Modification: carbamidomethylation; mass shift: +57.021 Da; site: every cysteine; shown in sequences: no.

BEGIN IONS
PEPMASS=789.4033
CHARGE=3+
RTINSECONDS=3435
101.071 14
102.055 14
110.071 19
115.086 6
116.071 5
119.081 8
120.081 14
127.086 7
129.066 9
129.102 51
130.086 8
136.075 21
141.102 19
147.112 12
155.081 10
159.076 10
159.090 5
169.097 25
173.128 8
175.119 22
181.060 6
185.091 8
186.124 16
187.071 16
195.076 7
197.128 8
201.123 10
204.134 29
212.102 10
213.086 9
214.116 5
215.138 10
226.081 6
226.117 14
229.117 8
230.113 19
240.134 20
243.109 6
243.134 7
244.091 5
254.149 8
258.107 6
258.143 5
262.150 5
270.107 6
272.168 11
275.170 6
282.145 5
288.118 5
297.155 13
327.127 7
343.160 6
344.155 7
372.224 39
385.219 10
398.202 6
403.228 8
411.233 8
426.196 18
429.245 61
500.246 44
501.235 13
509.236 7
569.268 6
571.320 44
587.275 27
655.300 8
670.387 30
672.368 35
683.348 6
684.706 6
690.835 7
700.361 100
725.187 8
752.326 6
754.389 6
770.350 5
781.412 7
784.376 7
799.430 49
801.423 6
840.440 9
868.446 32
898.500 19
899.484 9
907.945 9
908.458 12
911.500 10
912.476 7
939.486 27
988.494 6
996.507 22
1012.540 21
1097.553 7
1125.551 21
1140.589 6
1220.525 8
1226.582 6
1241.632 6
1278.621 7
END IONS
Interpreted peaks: 147.112 -> y1, 204.134 -> y2, 275.170 -> y3, 372.224 -> y4, 429.245 -> y5, 571.320 -> y7, 670.387 -> y8, 799.430 -> y9, 898.500 -> y10, 1012.540 -> y11, 1140.589 -> y12, 1241.632 -> y13, 385.219 -> b3, 500.246 -> b4, 587.275 -> b5, 700.361 -> b6, 868.446 -> b8, 939.486 -> b9, 996.507 -> b10, 1125.551 -> b11, 129.102 -> y1-H2O, 130.086 -> y1-NH3, 186.124 -> y2-H2O, 258.143 -> y3-NH3, 781.412 -> y9-H2O, 120.081 -> b2-NH3^2+, 569.268 -> b5-H2O, 672.368 -> a6, 1097.553 -> a11, 127.086 -> int. GP-CO, 129.066 -> int. AG, 141.102 -> int. PA-CO, 155.081 -> int. GP, 159.076 -> int. GE-CO, 169.097 -> int. PA, 173.128 -> int. SI-CO, 187.071 -> int. GE, 201.123 -> int. SI, 212.102 -> int. TQ-H2O, 214.116 -> int. NV, 226.117 -> int. AGP, 229.117 -> int. VE, 230.113 -> int. TQ, 240.134 -> int. PAA, 243.109 -> int. QN, 258.107 -> int. AGE, 270.107 -> int. GET-H2O, 288.118 -> int. GET, 297.155 -> int. PAAG, 343.160 -> int. NVE, 344.155 -> int. TQN, 426.196 -> int. PAAGE, 101.071 -> imm(Q), 102.055 -> imm(E)
Peptide call: RVEN[Deamidated]SIPAAGETQNVEVAAGPAGK
Confidence: very high
Alternatives: -
Theoretical neutral mass: 2365.1874 Da | Error: +0.3 ppm | Intensity explained: 73% | Species: Homo sapiens | Measured neutral mass: 2365.188 Da

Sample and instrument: Organism: Homo sapiens. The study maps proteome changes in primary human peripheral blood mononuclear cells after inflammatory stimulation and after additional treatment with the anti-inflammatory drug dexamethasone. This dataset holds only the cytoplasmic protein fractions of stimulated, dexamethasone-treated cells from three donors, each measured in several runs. Sample conditions: material: peripheral blood mononuclear cells; treatment: inflammatory stimulation plus dexamethasone; extract: cytoplasmic proteins. Protease for the digest: trypsin. The peptide ions were fragmented by HCD.